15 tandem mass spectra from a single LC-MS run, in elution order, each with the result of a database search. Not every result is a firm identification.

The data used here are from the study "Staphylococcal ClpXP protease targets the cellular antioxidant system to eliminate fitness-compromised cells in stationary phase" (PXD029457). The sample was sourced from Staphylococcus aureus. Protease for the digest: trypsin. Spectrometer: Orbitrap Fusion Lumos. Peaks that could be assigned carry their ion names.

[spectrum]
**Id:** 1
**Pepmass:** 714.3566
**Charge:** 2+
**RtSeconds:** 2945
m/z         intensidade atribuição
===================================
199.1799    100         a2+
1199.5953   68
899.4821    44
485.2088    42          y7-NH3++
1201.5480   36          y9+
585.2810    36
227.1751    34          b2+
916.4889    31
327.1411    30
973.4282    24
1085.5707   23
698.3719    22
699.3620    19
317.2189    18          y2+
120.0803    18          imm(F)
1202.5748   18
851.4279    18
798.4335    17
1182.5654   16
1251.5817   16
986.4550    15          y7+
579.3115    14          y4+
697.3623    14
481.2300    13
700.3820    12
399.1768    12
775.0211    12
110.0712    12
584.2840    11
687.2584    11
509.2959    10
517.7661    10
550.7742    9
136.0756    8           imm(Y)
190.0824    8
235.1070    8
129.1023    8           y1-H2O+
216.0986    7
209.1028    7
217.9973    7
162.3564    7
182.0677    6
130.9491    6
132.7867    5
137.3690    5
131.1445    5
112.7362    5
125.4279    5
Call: ILSQEDYFDK(ac)K [0.35]
Measured neutral mass: 1426.699 Da

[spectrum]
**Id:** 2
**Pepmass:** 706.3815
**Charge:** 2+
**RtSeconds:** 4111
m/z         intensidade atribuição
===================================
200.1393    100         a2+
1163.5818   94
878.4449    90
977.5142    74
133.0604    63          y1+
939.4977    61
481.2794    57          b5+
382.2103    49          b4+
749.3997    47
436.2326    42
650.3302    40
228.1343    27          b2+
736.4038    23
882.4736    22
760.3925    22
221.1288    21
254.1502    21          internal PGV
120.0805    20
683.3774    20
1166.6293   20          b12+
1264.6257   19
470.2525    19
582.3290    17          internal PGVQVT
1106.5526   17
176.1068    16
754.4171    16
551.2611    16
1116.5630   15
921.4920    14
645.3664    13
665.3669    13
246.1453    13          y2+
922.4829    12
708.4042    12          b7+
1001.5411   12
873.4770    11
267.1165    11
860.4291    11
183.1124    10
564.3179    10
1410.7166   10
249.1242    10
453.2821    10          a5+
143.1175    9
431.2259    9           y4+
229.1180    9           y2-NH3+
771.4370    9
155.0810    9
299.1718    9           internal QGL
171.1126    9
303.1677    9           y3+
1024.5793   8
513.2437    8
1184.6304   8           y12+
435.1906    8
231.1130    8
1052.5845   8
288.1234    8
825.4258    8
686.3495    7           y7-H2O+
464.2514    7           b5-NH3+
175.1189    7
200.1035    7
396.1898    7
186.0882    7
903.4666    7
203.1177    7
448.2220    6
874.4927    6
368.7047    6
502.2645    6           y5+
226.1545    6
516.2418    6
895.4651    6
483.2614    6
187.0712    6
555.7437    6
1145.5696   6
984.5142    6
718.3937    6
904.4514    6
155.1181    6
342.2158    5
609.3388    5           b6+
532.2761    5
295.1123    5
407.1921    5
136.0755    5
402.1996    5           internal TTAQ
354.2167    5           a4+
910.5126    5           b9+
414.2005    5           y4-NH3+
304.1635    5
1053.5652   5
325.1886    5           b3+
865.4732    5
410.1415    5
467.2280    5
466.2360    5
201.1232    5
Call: NIPGVQVTTAQGLN [0.99]
Bonds covered: 11 of 13
Protein: Large ribosomal subunit protein uL4 (rplD, P61058)
Measured neutral mass: 1410.748 Da
Peptide ends: one end was not made by the enzyme

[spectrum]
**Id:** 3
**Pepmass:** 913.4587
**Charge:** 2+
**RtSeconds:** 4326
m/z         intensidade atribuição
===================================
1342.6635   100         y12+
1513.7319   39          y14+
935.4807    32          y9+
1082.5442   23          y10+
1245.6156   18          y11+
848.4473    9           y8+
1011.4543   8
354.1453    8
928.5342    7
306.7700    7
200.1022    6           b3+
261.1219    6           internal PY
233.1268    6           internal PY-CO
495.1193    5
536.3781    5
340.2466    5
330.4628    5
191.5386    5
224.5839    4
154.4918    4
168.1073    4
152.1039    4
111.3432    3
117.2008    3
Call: AAGIGNPYFSTDTTAALR [0.90]
Bonds covered: 7 of 17
Protein: Uridylate kinase (pyrH, P65935)
Measured neutral mass: 1824.903 Da
Peptide ends: one end was not made by the enzyme

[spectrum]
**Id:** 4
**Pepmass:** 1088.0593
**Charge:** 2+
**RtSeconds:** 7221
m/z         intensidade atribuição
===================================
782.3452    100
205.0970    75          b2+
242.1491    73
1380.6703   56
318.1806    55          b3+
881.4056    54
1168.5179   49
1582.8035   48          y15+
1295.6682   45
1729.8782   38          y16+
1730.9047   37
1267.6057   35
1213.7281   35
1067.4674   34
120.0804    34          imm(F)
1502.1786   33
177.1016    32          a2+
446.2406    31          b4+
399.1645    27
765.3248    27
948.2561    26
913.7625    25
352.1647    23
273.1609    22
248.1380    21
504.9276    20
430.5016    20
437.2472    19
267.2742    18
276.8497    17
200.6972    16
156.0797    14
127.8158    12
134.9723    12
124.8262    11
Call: GFIQFGTEVVNSQDHTVIAL [0.60]
Measured neutral mass: 2174.104 Da

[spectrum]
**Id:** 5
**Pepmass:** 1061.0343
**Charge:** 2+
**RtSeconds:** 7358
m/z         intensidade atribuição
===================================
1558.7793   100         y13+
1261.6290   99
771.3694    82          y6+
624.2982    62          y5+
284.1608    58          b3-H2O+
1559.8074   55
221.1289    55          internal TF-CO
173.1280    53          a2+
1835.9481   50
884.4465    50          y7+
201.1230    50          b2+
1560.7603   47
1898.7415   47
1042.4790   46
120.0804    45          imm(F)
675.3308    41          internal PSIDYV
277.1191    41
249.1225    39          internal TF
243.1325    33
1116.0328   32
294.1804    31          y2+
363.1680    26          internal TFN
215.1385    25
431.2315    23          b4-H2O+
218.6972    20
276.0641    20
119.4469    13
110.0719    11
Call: TVTFNPSIDYVIFTNDFK [0.90]
Bonds covered: 6 of 17
Measured neutral mass: 2120.054 Da
Peptide ends: one end was not made by the enzyme

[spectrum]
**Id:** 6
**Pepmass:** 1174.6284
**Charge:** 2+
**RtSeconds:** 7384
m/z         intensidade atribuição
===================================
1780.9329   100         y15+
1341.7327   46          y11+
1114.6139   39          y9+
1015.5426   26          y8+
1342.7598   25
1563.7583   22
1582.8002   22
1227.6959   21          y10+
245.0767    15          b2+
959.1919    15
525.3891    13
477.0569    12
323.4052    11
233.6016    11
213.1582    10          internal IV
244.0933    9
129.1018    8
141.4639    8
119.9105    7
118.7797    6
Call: DELPLPENVNIVTK(ac)VNNEIR [0.35]
Measured neutral mass: 2347.242 Da

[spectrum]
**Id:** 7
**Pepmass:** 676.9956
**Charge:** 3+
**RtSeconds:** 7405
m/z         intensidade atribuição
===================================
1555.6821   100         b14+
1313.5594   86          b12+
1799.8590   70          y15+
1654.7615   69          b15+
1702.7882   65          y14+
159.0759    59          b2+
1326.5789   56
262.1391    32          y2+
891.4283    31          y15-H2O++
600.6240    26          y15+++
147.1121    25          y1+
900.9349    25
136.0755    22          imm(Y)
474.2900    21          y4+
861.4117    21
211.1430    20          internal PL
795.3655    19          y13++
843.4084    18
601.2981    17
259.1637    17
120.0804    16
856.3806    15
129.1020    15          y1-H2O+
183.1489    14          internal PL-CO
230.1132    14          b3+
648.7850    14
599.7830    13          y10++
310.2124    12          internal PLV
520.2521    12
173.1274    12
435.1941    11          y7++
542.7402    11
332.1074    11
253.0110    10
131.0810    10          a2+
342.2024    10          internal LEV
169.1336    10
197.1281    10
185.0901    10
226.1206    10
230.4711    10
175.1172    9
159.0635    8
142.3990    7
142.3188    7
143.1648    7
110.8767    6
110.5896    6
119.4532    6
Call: TGAPLVYELTDDLEVIDK + a calcium ion in place of two protons (+37.947 Da) (site open) [0.90]
Protein: 2,3-bisphosphoglycerate-dependent phosphoglycerate mutase (gpmA, P65708)
Measured neutral mass: 2027.965 Da

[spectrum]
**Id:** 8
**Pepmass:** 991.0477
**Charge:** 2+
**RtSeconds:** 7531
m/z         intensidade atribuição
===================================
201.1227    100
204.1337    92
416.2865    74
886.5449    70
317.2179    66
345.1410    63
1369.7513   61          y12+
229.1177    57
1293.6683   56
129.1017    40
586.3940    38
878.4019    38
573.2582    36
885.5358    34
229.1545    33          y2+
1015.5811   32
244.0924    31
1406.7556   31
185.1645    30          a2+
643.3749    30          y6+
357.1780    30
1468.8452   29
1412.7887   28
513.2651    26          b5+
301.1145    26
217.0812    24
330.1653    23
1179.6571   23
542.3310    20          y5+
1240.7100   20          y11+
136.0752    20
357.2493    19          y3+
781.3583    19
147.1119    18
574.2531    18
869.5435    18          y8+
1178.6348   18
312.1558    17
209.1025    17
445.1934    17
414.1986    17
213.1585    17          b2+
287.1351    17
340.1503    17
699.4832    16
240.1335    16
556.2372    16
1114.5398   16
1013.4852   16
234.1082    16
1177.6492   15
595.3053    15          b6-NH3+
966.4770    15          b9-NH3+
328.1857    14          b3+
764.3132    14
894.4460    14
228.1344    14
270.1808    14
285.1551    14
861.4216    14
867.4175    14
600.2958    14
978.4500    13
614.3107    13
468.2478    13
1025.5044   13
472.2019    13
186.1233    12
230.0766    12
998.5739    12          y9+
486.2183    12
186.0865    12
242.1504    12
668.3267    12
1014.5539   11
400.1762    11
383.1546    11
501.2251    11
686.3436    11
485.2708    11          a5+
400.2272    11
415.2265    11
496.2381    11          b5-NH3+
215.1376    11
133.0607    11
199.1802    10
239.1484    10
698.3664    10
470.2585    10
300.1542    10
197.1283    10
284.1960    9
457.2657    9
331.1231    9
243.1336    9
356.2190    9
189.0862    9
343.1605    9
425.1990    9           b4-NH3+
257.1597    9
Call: VLDNAVEELELITGQKPL [0.99]
Bonds covered: 11 of 17
Protein: Large ribosomal subunit protein uL5 (rplE, Q99S33)
Measured neutral mass: 1980.081 Da
Peptide ends: one end was not made by the enzyme

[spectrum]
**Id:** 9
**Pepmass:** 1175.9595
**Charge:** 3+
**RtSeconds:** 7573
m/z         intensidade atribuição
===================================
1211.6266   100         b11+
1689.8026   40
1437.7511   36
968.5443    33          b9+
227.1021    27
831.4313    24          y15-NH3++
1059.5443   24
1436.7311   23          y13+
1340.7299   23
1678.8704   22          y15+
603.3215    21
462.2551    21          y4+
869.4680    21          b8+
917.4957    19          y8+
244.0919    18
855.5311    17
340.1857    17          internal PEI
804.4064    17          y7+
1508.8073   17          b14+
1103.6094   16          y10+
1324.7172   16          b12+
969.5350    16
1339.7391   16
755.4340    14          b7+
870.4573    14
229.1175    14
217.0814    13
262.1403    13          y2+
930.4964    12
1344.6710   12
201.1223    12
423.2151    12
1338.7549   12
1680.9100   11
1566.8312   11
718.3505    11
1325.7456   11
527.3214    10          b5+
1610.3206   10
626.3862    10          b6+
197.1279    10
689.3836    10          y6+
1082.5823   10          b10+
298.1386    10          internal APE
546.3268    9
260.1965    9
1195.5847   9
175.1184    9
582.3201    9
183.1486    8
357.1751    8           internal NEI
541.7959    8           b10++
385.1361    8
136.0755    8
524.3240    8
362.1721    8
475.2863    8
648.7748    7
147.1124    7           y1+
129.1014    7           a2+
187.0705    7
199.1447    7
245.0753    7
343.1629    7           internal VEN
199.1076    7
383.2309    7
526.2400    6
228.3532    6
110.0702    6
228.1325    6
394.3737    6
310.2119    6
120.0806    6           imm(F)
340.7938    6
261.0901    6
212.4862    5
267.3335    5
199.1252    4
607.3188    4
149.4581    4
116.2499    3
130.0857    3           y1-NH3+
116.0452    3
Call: GVTK(but)AVENVNEIIAPEIIEGEFSVLDQVSIDK [0.40]
Measured neutral mass: 3524.857 Da

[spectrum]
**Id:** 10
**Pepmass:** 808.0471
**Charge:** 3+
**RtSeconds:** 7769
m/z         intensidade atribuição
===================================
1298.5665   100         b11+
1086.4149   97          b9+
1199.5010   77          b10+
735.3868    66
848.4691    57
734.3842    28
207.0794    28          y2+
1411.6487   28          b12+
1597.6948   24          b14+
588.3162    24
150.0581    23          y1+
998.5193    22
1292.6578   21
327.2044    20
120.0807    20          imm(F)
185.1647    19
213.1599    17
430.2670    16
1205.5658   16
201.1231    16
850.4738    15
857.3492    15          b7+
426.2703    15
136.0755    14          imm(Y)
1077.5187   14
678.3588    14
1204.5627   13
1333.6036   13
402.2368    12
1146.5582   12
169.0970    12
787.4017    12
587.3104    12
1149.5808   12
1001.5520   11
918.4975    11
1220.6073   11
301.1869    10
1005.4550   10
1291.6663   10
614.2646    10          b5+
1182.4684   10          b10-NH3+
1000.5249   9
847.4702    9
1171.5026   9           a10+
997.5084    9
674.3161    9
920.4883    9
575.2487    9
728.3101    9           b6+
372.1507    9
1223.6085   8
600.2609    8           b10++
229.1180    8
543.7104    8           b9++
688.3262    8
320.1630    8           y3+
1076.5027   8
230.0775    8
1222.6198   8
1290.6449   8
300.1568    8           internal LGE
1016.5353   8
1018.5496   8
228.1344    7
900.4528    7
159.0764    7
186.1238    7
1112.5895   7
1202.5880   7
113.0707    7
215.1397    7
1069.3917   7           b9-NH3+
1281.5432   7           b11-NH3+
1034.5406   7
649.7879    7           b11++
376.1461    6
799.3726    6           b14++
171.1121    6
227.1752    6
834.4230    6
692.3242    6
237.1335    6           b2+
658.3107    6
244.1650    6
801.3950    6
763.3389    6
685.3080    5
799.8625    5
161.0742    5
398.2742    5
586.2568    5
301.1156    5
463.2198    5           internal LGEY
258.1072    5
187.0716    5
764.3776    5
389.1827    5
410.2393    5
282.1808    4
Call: VHDDFNENDLVLGEYAATVIGM [0.99]
Bonds covered: 12 of 21
Protein: Global transcriptional regulator CodY (codY, P63843)
Measured neutral mass: 2421.119 Da
Peptide ends: one end was not made by the enzyme

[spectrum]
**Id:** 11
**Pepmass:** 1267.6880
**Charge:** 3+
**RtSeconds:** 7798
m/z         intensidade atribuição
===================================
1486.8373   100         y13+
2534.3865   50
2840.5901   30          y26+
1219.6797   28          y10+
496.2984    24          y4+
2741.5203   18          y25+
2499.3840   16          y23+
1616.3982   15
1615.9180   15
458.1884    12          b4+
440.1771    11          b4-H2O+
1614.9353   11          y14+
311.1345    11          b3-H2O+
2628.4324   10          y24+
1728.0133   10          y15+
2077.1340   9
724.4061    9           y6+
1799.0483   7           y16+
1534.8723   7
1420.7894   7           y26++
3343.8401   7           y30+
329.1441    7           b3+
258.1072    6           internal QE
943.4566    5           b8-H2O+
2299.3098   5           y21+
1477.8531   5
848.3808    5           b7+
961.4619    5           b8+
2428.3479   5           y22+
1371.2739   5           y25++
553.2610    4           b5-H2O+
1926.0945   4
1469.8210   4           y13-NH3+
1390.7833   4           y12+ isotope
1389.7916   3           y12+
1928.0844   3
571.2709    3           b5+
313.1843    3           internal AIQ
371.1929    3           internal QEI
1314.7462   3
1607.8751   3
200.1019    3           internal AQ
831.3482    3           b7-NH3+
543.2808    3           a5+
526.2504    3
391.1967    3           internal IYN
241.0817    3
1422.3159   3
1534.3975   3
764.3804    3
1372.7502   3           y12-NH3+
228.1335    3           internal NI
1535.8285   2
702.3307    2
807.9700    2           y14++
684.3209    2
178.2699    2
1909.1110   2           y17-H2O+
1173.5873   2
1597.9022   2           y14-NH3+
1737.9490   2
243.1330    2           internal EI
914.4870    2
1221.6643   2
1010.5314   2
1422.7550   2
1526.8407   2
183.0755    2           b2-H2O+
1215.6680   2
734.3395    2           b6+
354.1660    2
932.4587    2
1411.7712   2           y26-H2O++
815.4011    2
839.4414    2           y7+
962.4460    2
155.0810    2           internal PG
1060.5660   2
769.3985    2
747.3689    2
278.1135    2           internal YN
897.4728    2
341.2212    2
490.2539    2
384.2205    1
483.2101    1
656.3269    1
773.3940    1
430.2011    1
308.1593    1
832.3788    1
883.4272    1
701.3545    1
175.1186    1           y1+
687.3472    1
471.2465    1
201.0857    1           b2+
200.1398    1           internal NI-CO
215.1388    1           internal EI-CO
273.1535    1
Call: EAQEIYNIVLEAETSAIQAIKPGIPLK(ac)DIDHIAR [0.85]
Bonds covered: 22 of 33
Protein: Uncharacterized peptidase SAV1708 (SAV1708, Q99TF5)
Measured neutral mass: 3800.042 Da

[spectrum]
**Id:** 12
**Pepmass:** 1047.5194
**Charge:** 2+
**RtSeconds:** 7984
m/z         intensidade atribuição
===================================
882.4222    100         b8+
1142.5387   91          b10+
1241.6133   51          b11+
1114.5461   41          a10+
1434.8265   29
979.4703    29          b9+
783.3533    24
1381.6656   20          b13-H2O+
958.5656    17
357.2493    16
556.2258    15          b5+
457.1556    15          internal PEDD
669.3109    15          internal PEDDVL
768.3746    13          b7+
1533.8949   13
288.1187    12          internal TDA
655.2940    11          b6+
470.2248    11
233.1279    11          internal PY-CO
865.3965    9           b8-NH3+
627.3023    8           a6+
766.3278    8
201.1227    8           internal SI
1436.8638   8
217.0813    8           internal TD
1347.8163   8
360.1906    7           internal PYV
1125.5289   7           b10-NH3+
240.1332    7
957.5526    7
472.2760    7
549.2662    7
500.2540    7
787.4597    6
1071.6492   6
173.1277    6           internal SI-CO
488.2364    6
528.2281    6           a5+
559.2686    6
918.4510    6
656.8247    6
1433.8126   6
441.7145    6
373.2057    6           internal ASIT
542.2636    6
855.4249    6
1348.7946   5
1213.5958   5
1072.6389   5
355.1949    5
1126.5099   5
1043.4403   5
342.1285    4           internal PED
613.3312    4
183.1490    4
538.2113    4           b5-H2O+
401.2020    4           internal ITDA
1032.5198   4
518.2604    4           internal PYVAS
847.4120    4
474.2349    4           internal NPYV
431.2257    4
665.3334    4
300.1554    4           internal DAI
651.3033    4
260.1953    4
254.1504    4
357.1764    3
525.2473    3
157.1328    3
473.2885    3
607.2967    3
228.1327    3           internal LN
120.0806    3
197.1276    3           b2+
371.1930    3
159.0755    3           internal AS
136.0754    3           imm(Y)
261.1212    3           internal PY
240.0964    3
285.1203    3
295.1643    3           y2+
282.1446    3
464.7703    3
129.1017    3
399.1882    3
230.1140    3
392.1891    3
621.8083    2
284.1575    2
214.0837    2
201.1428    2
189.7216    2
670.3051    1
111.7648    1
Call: VPEDDVLNPYVASITDAIY [0.98]
Bonds covered: 9 of 18
Measured neutral mass: 2093.024 Da
Peptide ends: one end was not made by the enzyme

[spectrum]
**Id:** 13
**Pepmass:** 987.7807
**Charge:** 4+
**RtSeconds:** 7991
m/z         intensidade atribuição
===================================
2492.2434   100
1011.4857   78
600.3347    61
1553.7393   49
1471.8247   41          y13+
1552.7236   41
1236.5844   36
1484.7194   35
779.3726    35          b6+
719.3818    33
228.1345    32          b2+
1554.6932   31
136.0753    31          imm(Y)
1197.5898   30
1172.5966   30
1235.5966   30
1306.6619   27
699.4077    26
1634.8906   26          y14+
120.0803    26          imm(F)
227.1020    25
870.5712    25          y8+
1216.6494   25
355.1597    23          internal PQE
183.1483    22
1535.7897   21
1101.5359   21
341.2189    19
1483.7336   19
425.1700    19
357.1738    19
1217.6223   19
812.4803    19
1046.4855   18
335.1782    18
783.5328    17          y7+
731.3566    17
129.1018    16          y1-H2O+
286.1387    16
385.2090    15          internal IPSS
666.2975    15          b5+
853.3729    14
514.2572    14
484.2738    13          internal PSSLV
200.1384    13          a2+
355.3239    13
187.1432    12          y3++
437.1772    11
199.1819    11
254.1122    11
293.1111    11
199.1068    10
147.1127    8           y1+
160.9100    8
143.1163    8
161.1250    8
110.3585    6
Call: NIYQM(ox)IPQEVTPLIPSSLVATYPFNNESPIVTLIK via the M+2 peak [0.90]
Bonds covered: 9 of 34
Measured neutral mass: 3947.094 Da (M+2 peak)

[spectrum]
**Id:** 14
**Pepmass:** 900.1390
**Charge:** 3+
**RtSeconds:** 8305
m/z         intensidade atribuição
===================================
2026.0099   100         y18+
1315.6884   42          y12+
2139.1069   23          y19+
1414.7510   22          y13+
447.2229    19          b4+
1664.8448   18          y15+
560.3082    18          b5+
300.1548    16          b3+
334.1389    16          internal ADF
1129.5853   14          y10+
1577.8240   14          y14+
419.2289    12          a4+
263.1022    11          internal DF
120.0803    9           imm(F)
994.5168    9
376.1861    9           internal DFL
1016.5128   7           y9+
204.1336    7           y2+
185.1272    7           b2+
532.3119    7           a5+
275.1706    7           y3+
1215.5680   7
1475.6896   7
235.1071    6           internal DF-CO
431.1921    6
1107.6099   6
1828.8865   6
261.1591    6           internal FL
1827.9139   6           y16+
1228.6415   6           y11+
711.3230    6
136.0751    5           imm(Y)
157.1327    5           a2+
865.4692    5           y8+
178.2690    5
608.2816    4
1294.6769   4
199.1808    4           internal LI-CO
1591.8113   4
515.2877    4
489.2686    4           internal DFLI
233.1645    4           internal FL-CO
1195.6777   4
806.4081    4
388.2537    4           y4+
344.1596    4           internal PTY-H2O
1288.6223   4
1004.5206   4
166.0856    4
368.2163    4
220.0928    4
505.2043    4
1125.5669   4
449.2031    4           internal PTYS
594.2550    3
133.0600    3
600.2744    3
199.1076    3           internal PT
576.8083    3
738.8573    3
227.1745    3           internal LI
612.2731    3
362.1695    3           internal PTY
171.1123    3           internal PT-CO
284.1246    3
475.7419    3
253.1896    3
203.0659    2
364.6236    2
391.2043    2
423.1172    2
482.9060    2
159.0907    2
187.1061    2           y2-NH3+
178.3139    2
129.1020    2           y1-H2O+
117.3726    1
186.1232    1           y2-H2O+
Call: IADFLIPTYSYVSVIELSNYLAGK and a sodium ion in place of a proton (+21.982 Da), position not fixed by the fragments [0.90]
Protein: Coproheme decarboxylase (chdC, Q99W24)
Measured neutral mass: 2697.395 Da

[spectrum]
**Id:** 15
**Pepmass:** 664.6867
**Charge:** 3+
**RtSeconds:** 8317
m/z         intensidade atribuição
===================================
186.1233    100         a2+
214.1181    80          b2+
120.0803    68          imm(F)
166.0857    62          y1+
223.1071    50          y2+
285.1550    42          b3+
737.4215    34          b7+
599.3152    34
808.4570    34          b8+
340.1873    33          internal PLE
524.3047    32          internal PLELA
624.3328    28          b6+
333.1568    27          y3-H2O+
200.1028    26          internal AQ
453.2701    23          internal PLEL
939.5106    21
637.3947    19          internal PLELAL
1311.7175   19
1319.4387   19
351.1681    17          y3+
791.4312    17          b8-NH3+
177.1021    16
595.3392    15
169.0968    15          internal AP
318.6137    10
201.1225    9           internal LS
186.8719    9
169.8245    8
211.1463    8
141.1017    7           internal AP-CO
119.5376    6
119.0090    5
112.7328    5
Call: NVAPLELALSSGATFVAQGF [0.90]
Bonds covered: 8 of 19
Measured neutral mass: 1991.038 Da
Peptide ends: one end was not made by the enzyme